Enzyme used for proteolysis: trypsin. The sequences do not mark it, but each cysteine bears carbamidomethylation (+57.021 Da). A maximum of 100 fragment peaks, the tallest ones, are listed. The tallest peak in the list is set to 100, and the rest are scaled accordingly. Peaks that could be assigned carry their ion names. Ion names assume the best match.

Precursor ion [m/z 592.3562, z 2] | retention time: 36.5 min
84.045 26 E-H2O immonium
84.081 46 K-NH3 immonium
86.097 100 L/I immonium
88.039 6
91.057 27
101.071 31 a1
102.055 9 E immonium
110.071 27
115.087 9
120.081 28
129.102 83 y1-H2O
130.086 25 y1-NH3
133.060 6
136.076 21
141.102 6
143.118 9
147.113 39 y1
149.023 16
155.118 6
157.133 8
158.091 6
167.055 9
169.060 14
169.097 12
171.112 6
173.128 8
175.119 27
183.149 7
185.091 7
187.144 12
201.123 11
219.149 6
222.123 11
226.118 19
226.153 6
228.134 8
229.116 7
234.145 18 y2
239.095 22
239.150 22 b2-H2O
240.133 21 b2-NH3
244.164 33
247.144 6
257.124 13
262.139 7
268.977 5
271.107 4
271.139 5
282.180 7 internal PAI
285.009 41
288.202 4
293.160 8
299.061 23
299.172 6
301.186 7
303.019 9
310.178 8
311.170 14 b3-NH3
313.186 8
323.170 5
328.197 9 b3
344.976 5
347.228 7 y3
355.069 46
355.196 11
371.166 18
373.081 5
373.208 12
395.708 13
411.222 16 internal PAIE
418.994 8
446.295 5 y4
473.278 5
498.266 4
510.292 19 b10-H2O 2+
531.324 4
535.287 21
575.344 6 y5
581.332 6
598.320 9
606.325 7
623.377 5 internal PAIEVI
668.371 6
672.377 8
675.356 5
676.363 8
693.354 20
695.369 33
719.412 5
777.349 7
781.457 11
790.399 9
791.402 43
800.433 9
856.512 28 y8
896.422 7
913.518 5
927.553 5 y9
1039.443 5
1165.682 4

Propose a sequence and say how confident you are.
1) QKAPAIEVISK	confident, 99%

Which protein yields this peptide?
Rab GDP dissociation inhibitor (G4VC25), residues 203 to 213.